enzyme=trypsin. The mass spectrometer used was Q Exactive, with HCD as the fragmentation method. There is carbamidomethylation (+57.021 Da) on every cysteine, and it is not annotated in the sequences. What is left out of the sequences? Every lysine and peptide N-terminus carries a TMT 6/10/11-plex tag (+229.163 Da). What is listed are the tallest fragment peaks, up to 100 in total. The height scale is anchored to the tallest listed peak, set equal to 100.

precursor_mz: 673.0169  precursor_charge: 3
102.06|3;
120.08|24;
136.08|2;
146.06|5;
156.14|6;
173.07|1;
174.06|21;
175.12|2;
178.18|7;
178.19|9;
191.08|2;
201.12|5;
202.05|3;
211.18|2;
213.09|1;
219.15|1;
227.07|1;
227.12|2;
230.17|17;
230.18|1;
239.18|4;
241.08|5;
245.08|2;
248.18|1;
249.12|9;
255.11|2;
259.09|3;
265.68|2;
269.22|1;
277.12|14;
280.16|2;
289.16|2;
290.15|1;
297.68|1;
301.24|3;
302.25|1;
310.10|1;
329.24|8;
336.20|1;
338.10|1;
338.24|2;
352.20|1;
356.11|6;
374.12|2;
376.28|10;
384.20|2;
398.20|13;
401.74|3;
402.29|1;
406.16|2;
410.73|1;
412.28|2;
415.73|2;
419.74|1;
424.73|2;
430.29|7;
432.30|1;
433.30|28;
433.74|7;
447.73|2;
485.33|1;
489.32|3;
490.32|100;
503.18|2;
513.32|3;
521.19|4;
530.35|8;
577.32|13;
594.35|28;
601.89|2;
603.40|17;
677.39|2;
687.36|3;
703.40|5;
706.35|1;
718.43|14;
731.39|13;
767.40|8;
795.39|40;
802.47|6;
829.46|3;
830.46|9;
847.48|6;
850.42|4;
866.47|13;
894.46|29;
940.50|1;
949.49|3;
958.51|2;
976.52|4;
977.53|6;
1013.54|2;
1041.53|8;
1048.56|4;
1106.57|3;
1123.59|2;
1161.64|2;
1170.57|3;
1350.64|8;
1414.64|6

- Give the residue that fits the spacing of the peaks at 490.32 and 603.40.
  Gap: 113.08 | Match: leucine or isoleucine (L/I) | Residue mass: 113.08

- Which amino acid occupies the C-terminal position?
  K, lysine.

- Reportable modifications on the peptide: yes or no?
  Yes, it carries oxidation on M3 and dioxidation on W4.

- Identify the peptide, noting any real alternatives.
  VTM[Oxidation]W[Dioxidation]VFEEDIGGK (probable)

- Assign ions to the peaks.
  376.28 is y1 | 433.30 is y2 | 490.32 is y3 | 603.40 is y4 | 718.43 is y5 | 847.48 is y6 | 976.52 is y7 | 1123.59 is y8 | 329.24 is b1 | 430.29 is b2 | 577.32 is b3 | 795.39 is b4 | 894.46 is b5 | 1041.53 is b6 | 1170.57 is b7 | 1414.64 is b9 | 829.46 is y6-H2O | 415.73 is y6-NH3++ | 958.51 is y7-H2O | 412.28 is b2-H2O | 513.32 is b3-CH4SO | 731.39 is b4-CH4SO | 830.46 is b5-CH4SO | 977.53 is b6-CH4SO | 1106.57 is b7-CH4SO | 1350.64 is b9-CH4SO | 301.24 is a1 | 402.29 is a2 | 767.40 is a4 | 866.47 is a5 | 1013.54 is a6 | 227.07 is int ED-H2O | 241.08 is int EE-H2O | 245.08 is int ED | 249.12 is int FE-CO | 259.09 is int EE | 277.12 is int FE | 356.11 is int EED-H2O | 374.12 is int EED | 406.16 is int FEE | 521.19 is int FEED | 102.06 is immonium E | 120.08 is immonium F | 230.17 is whole tag